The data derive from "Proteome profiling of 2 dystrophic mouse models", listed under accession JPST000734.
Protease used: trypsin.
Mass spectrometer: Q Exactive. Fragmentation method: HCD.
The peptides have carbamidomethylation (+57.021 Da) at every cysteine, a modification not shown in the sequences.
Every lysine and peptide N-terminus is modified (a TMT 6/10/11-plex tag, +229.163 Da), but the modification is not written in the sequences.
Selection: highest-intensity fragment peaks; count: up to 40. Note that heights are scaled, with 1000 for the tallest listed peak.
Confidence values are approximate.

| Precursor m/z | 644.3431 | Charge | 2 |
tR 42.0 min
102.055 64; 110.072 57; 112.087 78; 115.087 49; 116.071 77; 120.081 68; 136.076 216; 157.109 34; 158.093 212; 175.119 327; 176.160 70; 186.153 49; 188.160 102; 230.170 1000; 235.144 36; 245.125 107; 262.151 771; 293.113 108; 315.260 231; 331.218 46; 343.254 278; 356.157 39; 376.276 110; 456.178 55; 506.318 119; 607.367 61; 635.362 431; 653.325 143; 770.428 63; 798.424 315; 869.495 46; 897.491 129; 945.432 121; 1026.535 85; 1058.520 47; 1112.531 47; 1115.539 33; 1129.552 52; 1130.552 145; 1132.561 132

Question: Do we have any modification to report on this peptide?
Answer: None.

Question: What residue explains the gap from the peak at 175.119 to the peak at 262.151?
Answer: The spacing of 87.032 matches serine (S), whose residue mass is 87.032.

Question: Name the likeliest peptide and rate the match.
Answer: {"IYEYVESR": "high"}

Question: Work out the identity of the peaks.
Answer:
  102.055 immonium E
  112.087 immonium R-NH3
  136.076 immonium Y
  157.109 y1-H2O
  158.093 y1-NH3
  175.119 y1
  230.170 whole tag
  245.125 y2-NH3
  262.151 y2
  293.113 YE internal
  315.260 a1
  343.254 b1
  456.178 YEY internal
  506.318 b2
  607.367 a3
  635.362 b3
  653.325 y5
  770.428 a4
  798.424 b4
  869.495 a5
  897.491 b5
  945.432 y7
  1026.535 b6